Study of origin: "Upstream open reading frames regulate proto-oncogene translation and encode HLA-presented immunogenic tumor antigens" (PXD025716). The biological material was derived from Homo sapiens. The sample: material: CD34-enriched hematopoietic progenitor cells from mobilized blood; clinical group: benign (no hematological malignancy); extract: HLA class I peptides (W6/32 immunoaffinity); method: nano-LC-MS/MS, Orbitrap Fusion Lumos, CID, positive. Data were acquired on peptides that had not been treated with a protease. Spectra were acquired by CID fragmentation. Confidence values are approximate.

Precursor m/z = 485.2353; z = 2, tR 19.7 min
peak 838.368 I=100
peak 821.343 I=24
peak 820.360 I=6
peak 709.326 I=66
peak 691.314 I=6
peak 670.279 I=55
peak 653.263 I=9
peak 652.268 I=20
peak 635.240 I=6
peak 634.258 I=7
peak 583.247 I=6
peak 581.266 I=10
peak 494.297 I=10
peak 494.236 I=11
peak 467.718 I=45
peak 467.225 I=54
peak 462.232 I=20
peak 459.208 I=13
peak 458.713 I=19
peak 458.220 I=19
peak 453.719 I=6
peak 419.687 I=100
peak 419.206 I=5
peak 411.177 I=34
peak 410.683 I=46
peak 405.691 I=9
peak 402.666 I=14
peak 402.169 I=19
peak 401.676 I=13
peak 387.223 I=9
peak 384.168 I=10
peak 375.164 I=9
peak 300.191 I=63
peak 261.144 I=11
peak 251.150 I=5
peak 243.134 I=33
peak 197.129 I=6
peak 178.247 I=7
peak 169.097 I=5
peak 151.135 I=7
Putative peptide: LHDQSQEL
Probability: 0.65
Lower-ranked matches: HEINSQEL (prob. 0.30)
The evidence is split between these peptides.
Precursor neutral mass: 968.456 Da
Annotated peaks (first sequence): y2 at 261.144, b2 at 251.150, b4 at 494.236, b5 at 581.266, b6 at 709.326, b7 at 838.368, b7(2+) at 419.687, y2-H2O at 243.134, y4-H2O at 458.220, y4-NH3 at 459.208, b6-H2O at 691.314, b7-H2O at 820.360, b7-NH3 at 821.343, b7-H2O(2+) at 410.683, b7-NH3(2+) at 411.177
Likely interfering peptide: QHETSSPAL [z=2] - y3 at 300.191, y4 at 387.223, b5 at 583.247, b6 at 670.279